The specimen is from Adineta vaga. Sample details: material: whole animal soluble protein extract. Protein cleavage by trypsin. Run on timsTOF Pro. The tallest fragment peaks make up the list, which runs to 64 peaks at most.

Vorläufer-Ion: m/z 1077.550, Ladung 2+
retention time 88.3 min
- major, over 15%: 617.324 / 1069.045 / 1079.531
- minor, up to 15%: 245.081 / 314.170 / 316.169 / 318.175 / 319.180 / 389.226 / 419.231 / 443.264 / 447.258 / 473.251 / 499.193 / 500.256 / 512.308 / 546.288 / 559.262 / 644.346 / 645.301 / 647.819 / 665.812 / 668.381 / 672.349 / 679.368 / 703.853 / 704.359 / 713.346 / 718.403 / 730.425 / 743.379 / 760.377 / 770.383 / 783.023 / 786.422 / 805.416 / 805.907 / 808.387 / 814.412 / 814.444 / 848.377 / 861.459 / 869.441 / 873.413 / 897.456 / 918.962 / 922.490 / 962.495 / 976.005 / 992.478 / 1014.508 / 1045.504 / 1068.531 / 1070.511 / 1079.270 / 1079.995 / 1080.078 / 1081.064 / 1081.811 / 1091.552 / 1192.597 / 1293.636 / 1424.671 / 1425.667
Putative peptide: FGIVEALMTTVH(cam)SYTATQK - 0.70
Peak annotations: b6 617.324 | parent-NH3 2+ 1069.045 | y16 2+ 918.962 | y10 1192.597 | y11 1293.636 | b9 962.495 | internal ALM 316.169 | y8 992.478 | b5 546.288 | b7 730.425 | parent-H2O 2+ 1068.531 | b8 861.459 | y15 2+ 869.441 | y12 isotope 1425.667 | y12-H2O 2+ isotope 704.359 | y12 1424.671 | y4 447.258 | y9 1091.552 | internal EAL 314.170 | y12-H2O 2+ 703.853 | y13-H2O 2+ 760.377